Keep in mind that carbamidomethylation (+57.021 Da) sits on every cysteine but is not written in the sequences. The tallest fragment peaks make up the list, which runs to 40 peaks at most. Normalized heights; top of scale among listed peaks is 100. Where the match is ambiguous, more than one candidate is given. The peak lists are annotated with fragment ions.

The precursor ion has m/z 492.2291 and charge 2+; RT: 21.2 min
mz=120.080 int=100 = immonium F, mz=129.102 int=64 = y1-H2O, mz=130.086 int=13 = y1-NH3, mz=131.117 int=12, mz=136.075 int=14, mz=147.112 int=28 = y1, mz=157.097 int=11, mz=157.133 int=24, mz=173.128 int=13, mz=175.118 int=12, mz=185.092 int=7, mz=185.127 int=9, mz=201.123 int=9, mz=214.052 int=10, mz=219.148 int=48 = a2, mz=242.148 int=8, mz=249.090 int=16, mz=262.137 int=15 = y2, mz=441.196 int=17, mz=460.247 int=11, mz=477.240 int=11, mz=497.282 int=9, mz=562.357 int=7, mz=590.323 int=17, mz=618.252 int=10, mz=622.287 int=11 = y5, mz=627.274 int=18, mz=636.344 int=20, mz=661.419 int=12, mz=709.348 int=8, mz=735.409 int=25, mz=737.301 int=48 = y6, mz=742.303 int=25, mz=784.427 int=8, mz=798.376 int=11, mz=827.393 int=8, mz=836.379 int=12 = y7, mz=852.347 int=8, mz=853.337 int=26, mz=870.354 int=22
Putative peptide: FVDSCLDK
Estimated probability: 99%
Modified residues: only the fixed ones
Chemical formula: C42H66N10O15S
Calculated monoisotopic mass: 982.4430 Da
Cleavages seen: 5 of 7
Protein match: tRNA/rRNA methyltransferase SpoU type domain-containing protein (CELE_T14B4.1, Q22484)
Position in protein: 881-888
Species: Caenorhabditis elegans

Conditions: Derived from Caenorhabditis elegans. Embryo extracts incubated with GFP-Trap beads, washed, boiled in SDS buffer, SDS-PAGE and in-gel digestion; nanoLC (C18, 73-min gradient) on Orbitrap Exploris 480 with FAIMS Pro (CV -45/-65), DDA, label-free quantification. The digestion used trypsin. Spectra were recorded on Orbitrap Exploris 480 using HCD fragmentation.